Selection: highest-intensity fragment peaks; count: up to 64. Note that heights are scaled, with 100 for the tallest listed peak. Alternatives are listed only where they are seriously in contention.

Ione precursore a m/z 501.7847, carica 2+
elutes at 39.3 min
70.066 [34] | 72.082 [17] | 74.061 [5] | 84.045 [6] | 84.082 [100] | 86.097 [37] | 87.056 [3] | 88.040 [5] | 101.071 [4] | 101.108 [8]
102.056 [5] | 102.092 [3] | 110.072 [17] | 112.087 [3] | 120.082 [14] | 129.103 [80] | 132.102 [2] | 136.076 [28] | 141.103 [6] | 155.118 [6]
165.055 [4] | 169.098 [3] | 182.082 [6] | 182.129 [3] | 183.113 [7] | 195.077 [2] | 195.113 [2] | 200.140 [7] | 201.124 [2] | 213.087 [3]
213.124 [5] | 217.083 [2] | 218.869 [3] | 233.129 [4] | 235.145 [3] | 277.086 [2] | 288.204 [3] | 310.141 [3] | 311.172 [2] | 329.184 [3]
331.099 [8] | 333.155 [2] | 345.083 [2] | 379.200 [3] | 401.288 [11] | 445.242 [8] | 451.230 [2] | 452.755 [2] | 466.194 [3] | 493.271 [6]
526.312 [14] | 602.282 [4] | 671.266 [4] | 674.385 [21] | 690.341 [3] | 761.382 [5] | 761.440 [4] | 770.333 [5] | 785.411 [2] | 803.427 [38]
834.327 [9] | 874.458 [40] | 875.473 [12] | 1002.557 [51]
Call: KAEGSEIRL (0.99)
Modified residues: none
Molecular formula: C42H75N13O15
Theoretical neutral mass: 1001.5506 Da
Error: +4.3 ppm
Matched intensity: 50%
Bond coverage: 6 of 8
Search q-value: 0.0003
From protein: Protein disulfide-isomerase (P4HB, P07237)
Annotation: 84.08 is Imm-K-NH3, 1002.56 is precursor, 874.46 is y8, 803.43 is y7, 86.10 is Imm-L/I, 674.39 is y6, 401.29 is y3, 101.11 is a1, 183.11 is b2-NH3, 200.14 is b2, 493.27 is precursor-NH3++, 84.05 is Imm-E-H2O, 102.06 is Imm-E, 602.28 is b6, 288.20 is y2, 112.09 is Imm-R-NH3, 329.18 is b3, 182.13 is b2-H2O, 785.41 is y7-H2O, 132.10 is y1, 311.17 is b3-H2O

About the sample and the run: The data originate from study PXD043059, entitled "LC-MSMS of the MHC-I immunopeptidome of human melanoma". The material is from Homo sapiens. The sample: extract: MHC class I immunoprecipitated peptides. Sample preparation did not include digestion with a protease. Mass spectrometer: orbitrap.